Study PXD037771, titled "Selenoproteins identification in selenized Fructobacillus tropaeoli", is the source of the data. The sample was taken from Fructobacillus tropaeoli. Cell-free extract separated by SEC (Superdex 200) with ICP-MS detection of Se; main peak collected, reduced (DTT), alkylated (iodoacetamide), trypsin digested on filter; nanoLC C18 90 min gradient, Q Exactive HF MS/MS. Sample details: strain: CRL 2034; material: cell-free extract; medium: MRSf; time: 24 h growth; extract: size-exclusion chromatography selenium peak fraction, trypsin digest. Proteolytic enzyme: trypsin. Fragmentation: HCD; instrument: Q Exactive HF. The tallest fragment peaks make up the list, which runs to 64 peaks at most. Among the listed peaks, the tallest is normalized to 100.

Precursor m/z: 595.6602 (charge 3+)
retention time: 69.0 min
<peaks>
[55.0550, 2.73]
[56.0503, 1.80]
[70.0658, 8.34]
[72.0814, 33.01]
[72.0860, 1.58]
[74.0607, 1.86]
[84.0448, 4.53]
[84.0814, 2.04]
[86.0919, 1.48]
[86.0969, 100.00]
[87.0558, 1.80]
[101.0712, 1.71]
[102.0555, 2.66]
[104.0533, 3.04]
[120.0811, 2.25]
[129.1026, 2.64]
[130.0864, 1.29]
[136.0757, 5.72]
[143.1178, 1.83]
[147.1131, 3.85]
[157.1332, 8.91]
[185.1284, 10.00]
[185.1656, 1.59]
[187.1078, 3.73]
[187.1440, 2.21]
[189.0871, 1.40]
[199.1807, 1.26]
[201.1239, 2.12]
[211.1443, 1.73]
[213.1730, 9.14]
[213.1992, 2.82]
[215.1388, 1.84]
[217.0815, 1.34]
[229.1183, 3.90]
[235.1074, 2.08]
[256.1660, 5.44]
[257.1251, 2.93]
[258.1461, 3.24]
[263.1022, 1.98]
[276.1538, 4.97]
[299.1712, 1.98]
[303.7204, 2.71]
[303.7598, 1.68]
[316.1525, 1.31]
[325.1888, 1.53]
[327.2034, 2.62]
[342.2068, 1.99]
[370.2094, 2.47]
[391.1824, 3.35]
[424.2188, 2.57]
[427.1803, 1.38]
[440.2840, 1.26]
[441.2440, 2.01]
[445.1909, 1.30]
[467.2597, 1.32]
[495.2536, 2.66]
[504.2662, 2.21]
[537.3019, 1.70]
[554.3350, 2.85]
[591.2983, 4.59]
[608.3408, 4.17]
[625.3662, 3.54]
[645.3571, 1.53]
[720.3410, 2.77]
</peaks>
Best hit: LAAIANALLDVESLDEK
Assignment confidence: 0.99
Molecular formula: C78H133N19O28 | Calculated mass: 1783.9567 Da | Mass error: +1.1 ppm | Backbone bonds with an ion: 11 of 16 | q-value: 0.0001 | Protein: ATP-dependent zinc metalloprotease FtsH (ftsH, A0ABN9YVI6) | Protein positions: 604-620 | Species: Fructobacillus tropaeoli | Order not fixed by the main ion series: L1-A2, I4-A5, L8-V11
Identified fragments: 147.1131 [y1], 74.0607 [y1^2], 276.1538 [y2], 391.1824 [y3], 504.2662 [y4], 591.2983 [y5], 720.3410 [y6], 185.1284 [b2], 256.1660 [b3], 440.2840 [b5], 554.3350 [b6], 625.3662 [b7], 129.1026 [y1-H2O], 130.0864 [y1-NH3], 258.1461 [y2-H2O], 537.3019 [b6-NH3], 608.3408 [b7-NH3], 157.1332 [a2], 189.0871 [int. ES-CO], 201.1239 [int. SL], 217.0815 [int. ES], 229.1183 [int. LD], 257.1251 [int. ANA], 299.1712 [int. IAN], 316.1525 [int. VES], 327.2034 [int. AAIA], 370.2094 [int. AIAN], 445.1909 [int. ESLD], 72.0814 [imm(V)], 84.0448 [imm(E-H2O)], 84.0814 [imm(K-NH3)], 86.0969 [imm(L/I)], 87.0558 [imm(N)], 102.0555 [imm(E)]